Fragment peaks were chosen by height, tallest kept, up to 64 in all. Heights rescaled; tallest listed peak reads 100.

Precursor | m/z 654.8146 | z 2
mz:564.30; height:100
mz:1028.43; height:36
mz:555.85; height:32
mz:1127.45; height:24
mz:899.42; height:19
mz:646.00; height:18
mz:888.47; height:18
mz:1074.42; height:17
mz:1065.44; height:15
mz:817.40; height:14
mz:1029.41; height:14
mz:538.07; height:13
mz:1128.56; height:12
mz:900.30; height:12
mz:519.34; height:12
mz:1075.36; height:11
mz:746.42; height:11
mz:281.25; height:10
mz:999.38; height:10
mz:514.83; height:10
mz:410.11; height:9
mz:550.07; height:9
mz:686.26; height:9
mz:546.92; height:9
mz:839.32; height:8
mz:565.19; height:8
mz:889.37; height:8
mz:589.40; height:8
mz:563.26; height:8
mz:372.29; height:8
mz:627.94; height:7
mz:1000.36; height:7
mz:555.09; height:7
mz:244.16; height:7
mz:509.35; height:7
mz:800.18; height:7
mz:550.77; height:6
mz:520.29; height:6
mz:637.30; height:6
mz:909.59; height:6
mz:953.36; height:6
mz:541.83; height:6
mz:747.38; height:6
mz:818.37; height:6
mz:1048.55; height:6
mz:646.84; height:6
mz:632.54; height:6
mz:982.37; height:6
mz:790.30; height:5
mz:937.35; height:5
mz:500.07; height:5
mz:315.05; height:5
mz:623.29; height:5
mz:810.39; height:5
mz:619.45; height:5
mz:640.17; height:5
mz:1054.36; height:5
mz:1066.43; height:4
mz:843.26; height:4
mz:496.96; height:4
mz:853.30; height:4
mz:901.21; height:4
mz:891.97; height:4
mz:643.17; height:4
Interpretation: KNEQWNVEVY
Certainty: 0.99
Elemental formula: C59H85N15O19; Monoisotopic mass: 1307.6146 Da; Mass error: +0.0 ppm; Cleavages seen: 7 of 9; Precursor neutral mass: 1307.615 Da
Peak annotations:
mz:564.30; height:100; ann:b9++
mz:1028.43; height:36; ann:b8
mz:555.85; height:32; ann:?
mz:1127.45; height:24; ann:b9
mz:899.42; height:19; ann:b7
mz:646.00; height:18; ann:precursor-H2O++
mz:888.47; height:18; ann:?
mz:1074.42; height:17; ann:?
mz:1065.44; height:15; ann:?
mz:817.40; height:14; ann:?
mz:1029.41; height:14; ann:b8 iso1
mz:538.07; height:13; ann:?
mz:1128.56; height:12; ann:b9 iso1
mz:900.30; height:12; ann:b7 iso1
mz:519.34; height:12; ann:?
mz:1075.36; height:11; ann:?
mz:746.42; height:11; ann:?
mz:281.25; height:10; ann:y2
mz:999.38; height:10; ann:?
mz:514.83; height:10; ann:b8++
mz:410.11; height:9; ann:y3
mz:550.07; height:9; ann:?
mz:686.26; height:9; ann:b5
mz:546.92; height:9; ann:?
mz:839.32; height:8; ann:?
mz:565.19; height:8; ann:?
mz:889.37; height:8; ann:?
mz:589.40; height:8; ann:?
mz:563.26; height:8; ann:?
mz:372.29; height:8; ann:b3
mz:627.94; height:7; ann:?
mz:1000.36; height:7; ann:?
mz:555.09; height:7; ann:?
mz:244.16; height:7; ann:?
mz:509.35; height:7; ann:y4
mz:800.18; height:7; ann:b6
mz:550.77; height:6; ann:?
mz:520.29; height:6; ann:?
mz:637.30; height:6; ann:?
mz:909.59; height:6; ann:?
mz:953.36; height:6; ann:?
mz:541.83; height:6; ann:?
mz:747.38; height:6; ann:?
mz:818.37; height:6; ann:?
mz:1048.55; height:6; ann:?
mz:646.84; height:6; ann:?
mz:632.54; height:6; ann:?
mz:982.37; height:6; ann:?
mz:790.30; height:5; ann:?
mz:937.35; height:5; ann:y7
mz:500.07; height:5; ann:b4
mz:315.05; height:5; ann:?
mz:623.29; height:5; ann:y5
mz:810.39; height:5; ann:?
mz:619.45; height:5; ann:?
mz:640.17; height:5; ann:?
mz:1054.36; height:5; ann:?
mz:1066.43; height:4; ann:?
mz:843.26; height:4; ann:?
mz:496.96; height:4; ann:?
mz:853.30; height:4; ann:?
mz:901.21; height:4; ann:?
mz:891.97; height:4; ann:?
mz:643.17; height:4; ann:?

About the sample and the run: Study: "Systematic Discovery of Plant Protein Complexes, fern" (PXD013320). The specimen is from Ceratopteris richardii. The sample: run type: fraction series; material: frond extract; extract: native extract, size exclusion chromatography. Protease: trypsin. The spectra were recorded on Orbitrap Fusion. Low-resolution MS/MS; allow 0.5 m/z on fragment masses.